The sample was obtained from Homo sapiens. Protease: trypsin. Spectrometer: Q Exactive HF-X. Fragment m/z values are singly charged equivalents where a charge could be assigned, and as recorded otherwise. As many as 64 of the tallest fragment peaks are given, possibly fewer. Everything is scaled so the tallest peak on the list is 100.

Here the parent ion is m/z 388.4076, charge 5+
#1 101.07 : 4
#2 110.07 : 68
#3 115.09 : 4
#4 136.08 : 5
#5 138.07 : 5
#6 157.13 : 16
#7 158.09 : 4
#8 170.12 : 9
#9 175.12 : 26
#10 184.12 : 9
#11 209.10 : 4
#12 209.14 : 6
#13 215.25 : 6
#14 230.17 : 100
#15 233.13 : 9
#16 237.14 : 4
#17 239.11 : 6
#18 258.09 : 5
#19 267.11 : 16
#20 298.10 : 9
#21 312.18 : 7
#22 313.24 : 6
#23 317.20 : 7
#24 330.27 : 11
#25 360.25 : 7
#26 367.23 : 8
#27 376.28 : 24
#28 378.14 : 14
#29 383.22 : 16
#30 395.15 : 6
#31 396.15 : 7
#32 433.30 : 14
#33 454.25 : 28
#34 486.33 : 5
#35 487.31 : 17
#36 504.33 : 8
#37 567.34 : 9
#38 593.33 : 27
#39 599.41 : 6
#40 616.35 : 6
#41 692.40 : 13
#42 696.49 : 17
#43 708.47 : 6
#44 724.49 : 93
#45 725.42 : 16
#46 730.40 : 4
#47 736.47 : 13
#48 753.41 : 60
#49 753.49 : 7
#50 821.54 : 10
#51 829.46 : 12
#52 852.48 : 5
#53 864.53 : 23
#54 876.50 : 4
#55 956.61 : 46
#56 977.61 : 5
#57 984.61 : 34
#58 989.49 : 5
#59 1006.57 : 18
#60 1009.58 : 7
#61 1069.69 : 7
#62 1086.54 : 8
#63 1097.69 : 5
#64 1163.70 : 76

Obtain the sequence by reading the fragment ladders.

For the precursor at m/z 388.4076 in charge state 5+, the neutral mass is 1937.002 Da.

We read the y series from the C-terminus, starting from water plus a proton (19.018):
y1 376.28: +357.26 = K(+229.16)
y2 433.30: +57.02 = G
y3 593.33: +160.03 = C(+57.02)
y4 692.40: +99.07 = V
y5 829.46: +137.06 = H
y6 989.49: +160.03 = C(+57.02)
y7 1086.54: +97.05 = P
Gap from the last y ion to MH+: 851.47 = a stretch that the mass alone does not identify

b series, N-terminal residue first, counted from a proton (1.007):
b2 267.11: +266.10 = a mass that would fit E + H
b3 396.15: +129.04 = E
b4 753.41: +357.26 = K(+229.16)
b5 852.48: +99.07 = V

From these steps alone: <266.10>EK(+229.16)VPC(+57.02)HVC(+57.02)GK(+229.16).

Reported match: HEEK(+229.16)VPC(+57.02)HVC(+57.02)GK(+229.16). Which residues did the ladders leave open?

The gap of 266.10 is HE, calculated 266.102.
The peptide's calculated mass is 1937.002 Da.

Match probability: 99%
What each peak is: y1+ at 376.28, y2+ at 433.30, y3+ at 593.33, y4+ at 692.40, y5+ at 829.46, y6+ at 989.49, y7+ at 1086.54, b2+ at 267.11, b3+ at 396.15, b4+ at 753.41, b5+ at 852.48, b3-H2O+ at 378.14, a2+ at 239.11, a4+ at 725.42, internal PC(+57.02)H at 395.15, internal EEK(+229.16) at 616.35, imm(H) at 110.07, whole tag at 230.17